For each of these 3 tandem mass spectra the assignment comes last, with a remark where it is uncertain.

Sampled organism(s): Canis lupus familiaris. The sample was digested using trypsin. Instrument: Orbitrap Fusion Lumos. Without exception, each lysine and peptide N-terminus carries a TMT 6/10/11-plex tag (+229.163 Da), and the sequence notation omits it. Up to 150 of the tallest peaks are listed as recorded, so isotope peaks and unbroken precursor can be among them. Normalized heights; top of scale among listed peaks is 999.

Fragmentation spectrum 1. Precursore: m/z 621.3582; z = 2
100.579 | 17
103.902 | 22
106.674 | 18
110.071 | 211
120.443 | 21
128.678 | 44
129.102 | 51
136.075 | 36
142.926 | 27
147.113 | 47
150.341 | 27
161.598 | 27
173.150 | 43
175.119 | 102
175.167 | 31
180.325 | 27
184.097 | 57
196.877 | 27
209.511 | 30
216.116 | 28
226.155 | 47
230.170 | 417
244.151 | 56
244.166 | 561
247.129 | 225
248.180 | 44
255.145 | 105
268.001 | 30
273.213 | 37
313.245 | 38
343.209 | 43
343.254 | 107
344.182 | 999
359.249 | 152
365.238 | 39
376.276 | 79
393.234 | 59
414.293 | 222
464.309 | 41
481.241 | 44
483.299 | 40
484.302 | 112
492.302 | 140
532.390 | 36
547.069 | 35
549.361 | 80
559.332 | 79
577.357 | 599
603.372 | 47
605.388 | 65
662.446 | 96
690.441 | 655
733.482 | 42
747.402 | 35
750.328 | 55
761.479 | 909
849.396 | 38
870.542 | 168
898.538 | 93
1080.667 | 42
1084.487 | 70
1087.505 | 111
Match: unknown

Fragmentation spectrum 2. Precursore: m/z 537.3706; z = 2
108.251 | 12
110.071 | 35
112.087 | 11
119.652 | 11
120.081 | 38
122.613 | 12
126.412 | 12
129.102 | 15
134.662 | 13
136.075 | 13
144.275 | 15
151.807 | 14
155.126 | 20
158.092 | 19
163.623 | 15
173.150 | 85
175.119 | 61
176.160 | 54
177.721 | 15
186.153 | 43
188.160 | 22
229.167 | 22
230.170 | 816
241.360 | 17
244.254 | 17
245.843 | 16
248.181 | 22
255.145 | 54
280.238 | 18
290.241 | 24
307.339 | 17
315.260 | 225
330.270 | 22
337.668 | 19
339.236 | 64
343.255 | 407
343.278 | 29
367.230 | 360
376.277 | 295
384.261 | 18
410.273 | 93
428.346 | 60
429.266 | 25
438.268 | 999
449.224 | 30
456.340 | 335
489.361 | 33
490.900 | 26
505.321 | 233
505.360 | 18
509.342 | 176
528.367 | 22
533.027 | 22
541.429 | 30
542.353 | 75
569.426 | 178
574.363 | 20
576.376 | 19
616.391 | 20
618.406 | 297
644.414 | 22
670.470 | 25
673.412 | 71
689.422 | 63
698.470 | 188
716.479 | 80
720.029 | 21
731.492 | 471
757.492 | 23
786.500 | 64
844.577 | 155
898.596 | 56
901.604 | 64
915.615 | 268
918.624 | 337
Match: no reliable match

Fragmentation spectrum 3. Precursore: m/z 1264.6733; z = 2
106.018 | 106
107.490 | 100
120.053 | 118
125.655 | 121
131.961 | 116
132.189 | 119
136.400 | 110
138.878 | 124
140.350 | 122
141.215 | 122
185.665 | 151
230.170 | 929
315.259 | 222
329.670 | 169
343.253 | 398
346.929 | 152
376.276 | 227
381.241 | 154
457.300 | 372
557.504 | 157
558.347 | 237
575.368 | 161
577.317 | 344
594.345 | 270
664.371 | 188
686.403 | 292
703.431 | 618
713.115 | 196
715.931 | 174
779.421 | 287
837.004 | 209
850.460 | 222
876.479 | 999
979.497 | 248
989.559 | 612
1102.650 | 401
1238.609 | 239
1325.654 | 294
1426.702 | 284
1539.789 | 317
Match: not identified